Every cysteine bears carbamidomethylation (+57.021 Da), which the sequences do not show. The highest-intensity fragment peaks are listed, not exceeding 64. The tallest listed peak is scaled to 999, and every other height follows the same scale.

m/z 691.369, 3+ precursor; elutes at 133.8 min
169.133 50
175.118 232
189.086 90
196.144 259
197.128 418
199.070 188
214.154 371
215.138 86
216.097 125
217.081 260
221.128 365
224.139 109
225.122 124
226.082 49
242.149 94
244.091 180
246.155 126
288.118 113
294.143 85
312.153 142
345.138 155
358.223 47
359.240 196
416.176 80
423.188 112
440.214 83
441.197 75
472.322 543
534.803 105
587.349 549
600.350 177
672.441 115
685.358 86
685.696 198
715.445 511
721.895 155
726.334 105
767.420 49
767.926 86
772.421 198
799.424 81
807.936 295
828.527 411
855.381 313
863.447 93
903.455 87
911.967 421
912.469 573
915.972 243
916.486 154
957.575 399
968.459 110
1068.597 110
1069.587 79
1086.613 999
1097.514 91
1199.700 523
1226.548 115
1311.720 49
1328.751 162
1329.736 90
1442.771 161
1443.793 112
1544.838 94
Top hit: QLSEATNEIEELKDLLAR
How sure: secure
Modified residues: none | Protein match: Formin-like protein 1,Formin-like protein 2,Formin-like protein,Formin-like protein 3 (MEDL_46548, A0A8S3TRM0) | Measured neutral mass: 2071.085 Da | Residues the ladder does not order: Q1-L2, S3-E4, N7-E8
Peaks accounted for: 175.118 -> y1, 189.086 -> int. SE-CO, 199.070 -> int. SE-H2O, 214.154 -> a2, 216.097 -> int. TN, 217.081 -> int. SE, 224.139 -> b2-H2O, 225.122 -> b2-NH3, 226.082 -> int. NE-H2O, 242.149 -> b2, 244.091 -> int. NE, 246.155 -> y2, 288.118 -> int. SEA, 312.153 -> b3-NH3, 345.138 -> int. TNE, 358.223 -> y6^2+, 359.240 -> y3, 416.176 -> int. EATN, 440.214 -> b4-H2O, 441.197 -> b4-NH3, 472.322 -> y4, 534.803 -> y9-H2O^2+, 587.349 -> y5, 600.350 -> y10^2+, 685.358 -> precursor-H2O^3+, 685.696 -> precursor-NH3^3+, 715.445 -> y6, 721.895 -> y12^2+, 726.334 -> b7-H2O, 772.421 -> y13^2+, 799.424 -> y14-NH3^2+, 807.936 -> y14^2+, 828.527 -> y7, 855.381 -> b8-H2O, 863.447 -> y15-H2O^2+, 915.972 -> y16^2+, 957.575 -> y8, 968.459 -> b9-H2O, 1068.597 -> y9-H2O, 1069.587 -> y9-NH3, 1086.613 -> y9, 1097.514 -> b10-H2O, 1199.700 -> y10, 1226.548 -> b11-H2O, 1311.720 -> y11-NH3, 1442.771 -> y12

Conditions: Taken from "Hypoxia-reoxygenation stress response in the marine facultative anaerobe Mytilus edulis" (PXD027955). Source species: Mytilus edulis. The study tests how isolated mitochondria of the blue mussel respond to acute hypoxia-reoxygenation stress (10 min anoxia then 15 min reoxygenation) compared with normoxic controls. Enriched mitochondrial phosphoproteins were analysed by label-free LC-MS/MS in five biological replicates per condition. The sample: material: digestive gland mitochondria; extract: phosphoprotein enrichment; treatment: normoxic control. The proteins were cleaved with trypsin. Recorded on Q Exactive.